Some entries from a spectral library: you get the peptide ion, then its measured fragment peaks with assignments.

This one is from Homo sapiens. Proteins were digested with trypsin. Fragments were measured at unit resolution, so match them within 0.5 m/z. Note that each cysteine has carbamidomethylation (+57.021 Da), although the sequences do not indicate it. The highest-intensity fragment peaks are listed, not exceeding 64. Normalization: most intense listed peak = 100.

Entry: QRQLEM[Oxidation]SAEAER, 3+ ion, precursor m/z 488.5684
#1 175.0 [2]
#2 277.0 [1]
#3 285.2 [1] = b2
#4 304.3 [2] = y2
#5 319.2 [6]
#6 328.0 [2]
#7 375.3 [8] = y3
#8 384.2 [2]
#9 393.0 [16] = b6-H2O^2
#10 396.2 [3]
#11 401.8 [6] = b6^2
#12 405.4 [9] = y7^2
#13 436.4 [8] = b7-H2O^2
#14 461.4 [25]
#15 463.2 [12]
#16 467.1 [9]
#17 470.7 [6]
#18 472.0 [29] = b8-H2O^2
#19 476.8 [100]
#20 504.3 [33] = y4
#21 536.3 [5] = b9-H2O^2
#22 545.5 [8] = b9^2
#23 572.5 [2]
#24 575.4 [9] = y5
#25 581.1 [3] = b10^2
#26 632.5 [1]
#27 636.5 [4] = b11-H2O^2
#28 637.4 [2]
#29 638.4 [2]
#30 644.6 [1]
#31 655.4 [6] = b5
#32 662.4 [14] = y6
#33 663.4 [1] = y6 isotope
#34 723.8 [2]
#35 809.5 [6] = y7
Match confidence: 0.99

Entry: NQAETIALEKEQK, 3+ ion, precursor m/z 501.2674
#1 199.2 [3]
#2 200.1 [2]
#3 209.0 [2]
#4 226.1 [6] = b2-NH3
#5 227.1 [6]
#6 228.2 [2]
#7 242.6 [2]
#8 243.2 [7] = b2
#9 244.1 [2]
#10 245.1 [1]
#11 258.3 [2]
#12 275.3 [2]
#13 302.2 [1]
#14 308.2 [3]
#15 314.3 [1]
#16 357.4 [3]
#17 387.9 [2] = y6^2
#18 401.2 [2]
#19 415.0 [2]
#20 423.3 [4] = y7^2
#21 476.1 [7]
#22 480.0 [7] = y8^2
#23 483.3 [16]
#24 484.3 [17]
#25 489.9 [85]
#26 490.7 [10]
#27 492.1 [12]
#28 493.0 [13]
#29 530.4 [5] = y9^2
#30 560.4 [2]
#31 586.0 [2]
#32 595.1 [22] = y10^2
#33 596.0 [5]
#34 613.1 [2]
#35 615.1 [3]
#36 621.9 [2]
#37 630.6 [100] = y11^2
#38 631.4 [19]
#39 674.6 [3]
#40 675.5 [7]
#41 686.3 [6]
#42 694.8 [6]
#43 699.8 [8]
#44 713.5 [2]
#45 760.5 [2]
#46 769.5 [4]
#47 773.5 [6]
#48 774.4 [23] = y6
#49 775.7 [6]
#50 776.5 [2]
#51 787.6 [1]
#52 804.5 [2]
Match confidence: 0.99

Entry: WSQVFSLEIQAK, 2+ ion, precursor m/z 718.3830
#1 218.0 [3] = y2
#2 274.0 [4] = b2
#3 286.1 [4]
#4 315.2 [4]
#5 328.1 [3] = y3-H2O
#6 329.3 [4] = y3-NH3
#7 346.2 [4] = y3
#8 369.2 [3]
#9 384.1 [7] = b3-H2O
#10 385.1 [5]
#11 402.1 [6] = b3
#12 403.2 [3]
#13 458.4 [5]
#14 459.3 [26] = y4
#15 460.2 [4] = y4 isotope
#16 473.2 [14] = a4
#17 483.1 [6]
#18 484.3 [9] = b4-NH3
#19 489.3 [6]
#20 501.3 [19] = b4
#21 520.5 [8]
#22 573.0 [28] = y10-H2O^2
#23 582.1 [14] = y10^2
#24 588.4 [32] = y5
#25 589.3 [7] = y5 isotope
#26 630.4 [8] = b5-H2O
#27 648.4 [14] = b5
#28 649.2 [7] = b5 isotope
#29 654.2 [8]
#30 666.9 [8]
#31 686.6 [8]
#32 696.7 [33]
#33 700.1 [20]
#34 701.2 [62]
#35 709.2 [21] = precursor-H2O^2
#36 788.5 [58] = y7
#37 789.5 [20] = y7 isotope
#38 798.0 [3]
#39 830.4 [3] = b7-H2O
#40 831.3 [7]
#41 848.4 [8] = b7
#42 898.3 [3]
#43 901.9 [3]
#44 935.5 [100] = y8
#45 936.5 [32] = y8 isotope
#46 937.4 [3]
#47 942.5 [6]
#48 959.5 [11] = b8-H2O
#49 960.5 [8]
#50 977.6 [8] = b8
#51 978.5 [4] = b8 isotope
#52 1034.5 [31] = y9
#53 1035.6 [8] = y9 isotope
#54 1072.4 [8]
#55 1073.5 [3]
#56 1090.5 [10] = b9
#57 1091.5 [4] = b9 isotope
#58 1104.5 [4]
#59 1144.9 [4]
#60 1162.7 [12] = y10
#61 1163.6 [14]
#62 1249.7 [3] = y11
#63 1259.7 [3]
#64 1289.7 [4] = b11
Match confidence: 0.99